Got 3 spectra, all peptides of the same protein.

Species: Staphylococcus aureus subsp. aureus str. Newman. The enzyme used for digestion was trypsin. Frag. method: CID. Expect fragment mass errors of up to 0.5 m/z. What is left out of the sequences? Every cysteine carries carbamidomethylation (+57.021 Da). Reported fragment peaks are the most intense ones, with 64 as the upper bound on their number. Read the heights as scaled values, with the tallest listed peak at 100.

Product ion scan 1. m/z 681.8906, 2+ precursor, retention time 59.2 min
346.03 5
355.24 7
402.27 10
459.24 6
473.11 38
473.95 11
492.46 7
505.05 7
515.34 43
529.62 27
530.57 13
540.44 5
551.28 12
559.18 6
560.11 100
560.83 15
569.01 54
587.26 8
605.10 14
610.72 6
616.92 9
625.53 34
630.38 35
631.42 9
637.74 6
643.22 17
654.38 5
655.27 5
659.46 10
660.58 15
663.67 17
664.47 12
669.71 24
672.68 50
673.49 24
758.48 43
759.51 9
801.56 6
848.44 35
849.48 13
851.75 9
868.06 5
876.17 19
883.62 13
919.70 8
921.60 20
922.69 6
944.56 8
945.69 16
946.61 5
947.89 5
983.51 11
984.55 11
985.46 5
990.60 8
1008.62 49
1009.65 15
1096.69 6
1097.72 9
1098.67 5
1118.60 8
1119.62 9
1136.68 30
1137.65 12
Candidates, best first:
* IIQSYKDIINR (confident, 99%)
What each peak is:
402.27 y3 +INR
515.34 y4 +I
630.38 y5 +D
758.48 y6 +K
921.60 y7 +Y
1008.62 y8 +S
1136.68 y9 +Q
569.01 y9++
625.53 y10++ +I
355.24 b3 +IIQ
848.44 b7
990.60 y8-H2O
1118.60 y9-H2O
1119.62 y9-NH3
587.26 b5-H2O
944.56 b8-NH3
672.68 parent-H2O++
631.42 y5 iso1
759.51 y6 iso1
849.48 b7 iso1
922.69 y7 iso1
1009.65 y8 iso1
1137.65 y9 iso1

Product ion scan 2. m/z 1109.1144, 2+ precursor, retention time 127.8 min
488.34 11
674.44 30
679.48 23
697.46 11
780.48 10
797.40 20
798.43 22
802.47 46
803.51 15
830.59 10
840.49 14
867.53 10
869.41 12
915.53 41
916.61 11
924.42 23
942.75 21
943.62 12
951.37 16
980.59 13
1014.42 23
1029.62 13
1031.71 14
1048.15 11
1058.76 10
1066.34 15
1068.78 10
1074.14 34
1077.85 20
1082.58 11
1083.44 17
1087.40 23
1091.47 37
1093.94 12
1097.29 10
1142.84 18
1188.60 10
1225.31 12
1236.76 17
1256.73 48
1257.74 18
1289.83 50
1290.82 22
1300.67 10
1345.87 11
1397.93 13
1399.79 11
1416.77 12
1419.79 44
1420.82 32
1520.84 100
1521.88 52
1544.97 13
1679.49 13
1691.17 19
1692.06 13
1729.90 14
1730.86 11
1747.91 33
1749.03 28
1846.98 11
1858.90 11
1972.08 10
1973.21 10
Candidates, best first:
* GTVIVGGITYNNLIQSVELAR (confident, 98%)
What each peak is:
488.34 y4
674.44 y6 +SV
802.47 y7 +Q
915.53 y8 +I
1256.73 y11 +NNL
1419.79 y12 +Y
1520.84 y13 +T
1747.91 y16 +GGI
1846.98 y17 +V
980.59 y18++ +I
697.46 b8
798.43 b9 +T
1729.90 b17
1858.90 b18 +E
1972.08 b19 +L
679.48 b8-H2O
780.48 b9-H2O
803.51 y7 iso1
916.61 y8 iso1
1257.74 y11 iso1
1420.82 y12 iso1
1521.88 y13 iso1
1730.86 b17 iso1
1749.03 y16 iso1
1973.21 b19 iso1

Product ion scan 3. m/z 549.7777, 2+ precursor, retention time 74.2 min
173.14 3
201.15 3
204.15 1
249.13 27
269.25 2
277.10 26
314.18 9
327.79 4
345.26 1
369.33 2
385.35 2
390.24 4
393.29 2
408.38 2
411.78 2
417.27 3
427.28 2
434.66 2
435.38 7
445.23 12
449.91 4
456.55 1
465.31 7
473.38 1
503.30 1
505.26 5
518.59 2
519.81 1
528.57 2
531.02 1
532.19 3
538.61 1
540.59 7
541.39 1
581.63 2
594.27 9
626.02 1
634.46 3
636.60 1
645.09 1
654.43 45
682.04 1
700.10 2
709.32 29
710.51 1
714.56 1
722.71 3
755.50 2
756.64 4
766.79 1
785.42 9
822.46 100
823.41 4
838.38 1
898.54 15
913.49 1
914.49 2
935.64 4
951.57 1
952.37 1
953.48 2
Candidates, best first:
* YLLDEGFNK (confident, 99%)
What each peak is:
465.31 y4
594.27 y5 +E
709.32 y6 +D
822.46 y7 +L
935.64 y8 +L
277.10 b2 +YL
505.26 b4 +LD
634.46 b5 +E
249.13 a2
710.51 y6 iso1
823.41 y7 iso1

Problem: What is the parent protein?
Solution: Capsular polysaccharide synthesis enzyme CapG (capG, A0A0H3K5M7).

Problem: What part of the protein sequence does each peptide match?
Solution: YLLDEGFNK (154-162), GTVIVGGITYNNLIQSVELAR (312-332), IIQSYKDIINR (359-369).

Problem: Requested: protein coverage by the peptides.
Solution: They account for 41 of the protein's 374 residues (11%).